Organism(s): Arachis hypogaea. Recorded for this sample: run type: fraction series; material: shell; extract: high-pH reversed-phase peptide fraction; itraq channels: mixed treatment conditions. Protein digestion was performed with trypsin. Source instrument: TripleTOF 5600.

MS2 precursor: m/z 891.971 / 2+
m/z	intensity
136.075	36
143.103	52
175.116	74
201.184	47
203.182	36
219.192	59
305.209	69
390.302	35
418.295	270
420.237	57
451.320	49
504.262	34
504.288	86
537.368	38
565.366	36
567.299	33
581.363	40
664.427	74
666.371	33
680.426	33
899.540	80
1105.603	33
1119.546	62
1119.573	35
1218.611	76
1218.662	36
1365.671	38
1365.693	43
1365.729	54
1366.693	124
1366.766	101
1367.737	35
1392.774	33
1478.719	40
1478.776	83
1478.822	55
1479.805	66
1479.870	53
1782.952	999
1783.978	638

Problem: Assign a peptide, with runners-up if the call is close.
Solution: [iTRAQ8plex]-IFVGGLSWDVTER
Match probability: 99%

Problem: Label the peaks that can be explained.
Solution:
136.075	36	?
143.103	52	?
175.116	74	y1
201.184	47	?
203.182	36	?
219.192	59	?
305.209	69	cleaved tag
390.302	35	a1
418.295	270	b1
420.237	57	?
451.320	49	?
504.262	34	?
504.288	86	y4
537.368	38	a2
565.366	36	b2
567.299	33	?
581.363	40	?
664.427	74	b3
666.371	33	?
680.426	33	?
899.540	80	?
1105.603	33	?
1119.546	62	y10
1119.573	35	?
1218.611	76	y11
1218.662	36	?
1365.671	38	y12
1365.693	43	?
1365.729	54	?
1366.693	124	?
1366.766	101	?
1367.737	35	?
1392.774	33	?
1478.719	40	?
1478.776	83	?
1478.822	55	?
1479.805	66	b11
1479.870	53	?
1782.952	999	prec
1783.978	638	?

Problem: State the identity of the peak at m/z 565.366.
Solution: m/z 565.366 is due to b2, that is, the first 2 residues (IF), charge 1+.

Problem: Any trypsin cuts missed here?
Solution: Zero missed sites.

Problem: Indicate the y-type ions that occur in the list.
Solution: y1, y4, y10, y11 and y12.